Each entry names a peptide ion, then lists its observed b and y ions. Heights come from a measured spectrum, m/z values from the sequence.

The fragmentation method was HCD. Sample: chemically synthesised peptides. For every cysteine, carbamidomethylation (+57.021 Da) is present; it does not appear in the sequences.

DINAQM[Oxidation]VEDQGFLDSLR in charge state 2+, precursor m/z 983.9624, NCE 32
175.119 43 y1
229.118 41 b2
288.203 11 y2
343.161 79 b3
375.235 72 y3
414.198 50 b4
490.262 45 y4
542.257 15 b5
603.346 41 y5
689.292 24 b6
750.414 22 y6
777.367 6 y13++
788.361 7 b7
807.436 65 y7
935.495 60 y8
1050.521 69 y9
1179.564 100 y10
1278.632 61 y11
1425.668 24 y12

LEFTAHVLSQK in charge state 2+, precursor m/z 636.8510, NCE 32
147.113 31 y1
243.134 100 b2
275.171 6 y2
356.211 8 y6++
362.203 34 y3
390.202 11 b3
391.730 10 y7++
399.711 2 b7++
442.253 13 y8++
475.287 30 y4
491.250 4 b4
515.788 82 y9++
562.287 6 b5
574.356 27 y5
580.309 36 y10++
699.346 16 b6
711.415 47 y6
782.452 41 y7
798.414 24 b7
883.500 47 y8
911.499 18 b8
998.531 6 b9
1030.568 63 y9
1126.589 5 b10
1159.611 12 y10

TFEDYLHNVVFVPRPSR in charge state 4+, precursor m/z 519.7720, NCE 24
175.119 1 y1
249.123 13 b2
306.682 1 y5++
356.217 1 y6++
359.204 1 y3
378.166 1 b3
429.751 1 y7++
436.583 3 y11+++
453.703 1 b7++
474.277 2 y12+++
479.285 2 y8++
493.193 1 b4
510.725 1 b8++
528.632 6 y13+++
528.819 2 y9++
566.974 14 y14+++
585.841 6 y10++
605.646 1 b15+++
609.988 100 y15+++
654.370 7 y11++
656.256 1 b5
659.011 19 y16+++
710.912 2 y12++
711.426 1 y6
769.340 1 b6
792.444 1 y13++
849.957 1 y14++

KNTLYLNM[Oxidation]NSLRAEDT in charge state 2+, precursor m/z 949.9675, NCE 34
243.145 100 b2
344.193 35 b3
457.277 48 b4
591.273 60 y5
620.340 38 b5
704.357 26 y6
733.424 31 b6
791.389 34 y7
905.432 72 y8
1052.468 20 y9
1166.511 75 y10
1279.595 77 y11
1442.658 76 y12
1555.742 39 y13
1656.790 19 y14

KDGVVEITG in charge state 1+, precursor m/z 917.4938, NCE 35
177.087 7 y2
244.129 100 b2
290.171 3 y3
301.151 15 b3
400.219 54 b4
499.287 57 b5
628.330 82 b6
741.414 55 b7
842.462 15 b8

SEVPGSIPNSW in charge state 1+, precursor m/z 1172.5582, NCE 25
205.097 1 y1
217.082 1 b2
292.129 1 y2
316.150 2 b3
406.172 1 y3
413.203 1 b4
470.225 1 b5
503.225 100 y4
557.257 4 b6
616.309 7 y5
670.341 29 b7
703.341 1 y6
760.362 1 y7
767.393 1 b8
857.415 65 y8
881.436 1 b9
956.484 6 y9
968.468 4 b10